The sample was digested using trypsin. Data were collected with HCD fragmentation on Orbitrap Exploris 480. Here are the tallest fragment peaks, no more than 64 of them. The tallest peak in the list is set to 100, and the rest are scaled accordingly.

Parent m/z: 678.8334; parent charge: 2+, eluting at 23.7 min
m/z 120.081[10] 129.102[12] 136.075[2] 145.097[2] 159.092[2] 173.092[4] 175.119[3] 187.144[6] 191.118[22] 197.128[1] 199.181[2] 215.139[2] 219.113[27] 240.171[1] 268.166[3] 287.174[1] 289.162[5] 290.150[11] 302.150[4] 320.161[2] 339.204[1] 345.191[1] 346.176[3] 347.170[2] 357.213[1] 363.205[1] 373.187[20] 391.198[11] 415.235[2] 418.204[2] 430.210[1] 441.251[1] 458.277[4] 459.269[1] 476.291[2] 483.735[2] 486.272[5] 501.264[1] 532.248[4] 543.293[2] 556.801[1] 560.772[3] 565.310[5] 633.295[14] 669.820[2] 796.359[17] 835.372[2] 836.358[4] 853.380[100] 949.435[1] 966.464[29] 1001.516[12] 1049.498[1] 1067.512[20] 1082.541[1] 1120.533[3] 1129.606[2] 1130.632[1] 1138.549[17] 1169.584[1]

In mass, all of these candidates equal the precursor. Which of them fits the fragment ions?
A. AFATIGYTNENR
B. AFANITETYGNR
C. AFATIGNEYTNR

Selected: A, AFATIGYTNENR. How many b and y ions match? 14 for A, 6 for B and 11 for C.

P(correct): 0.99
What each peak is: 175.119 y1; 289.162 y2; 418.204 y3; 532.248 y4; 633.295 y5; 796.359 y6; 853.380 y7; 966.464 y8; 483.735 y8²⁺; 1067.512 y9; 1138.549 y10; 219.113 b2; 290.150 b3; 391.198 b4; 835.372 y7-H2O; 836.358 y7-NH3; 949.435 y8-NH3; 1049.498 y9-H2O; 1120.533 y10-H2O; 560.772 y10-H2O²⁺; 373.187 b4-H2O; 486.272 b5-H2O; 543.293 b6-H2O; 191.118 a2; 363.205 a4; 669.820 precursor-H2O²⁺; 145.097 int(AT-CO); 173.092 int(AT); 187.144 int(TI-CO); 197.128 int(TI-H2O); 215.139 int(TI); 302.150 int(FAT-H2O); 320.161 int(FAT); 120.081 immonium F; 136.075 immonium Y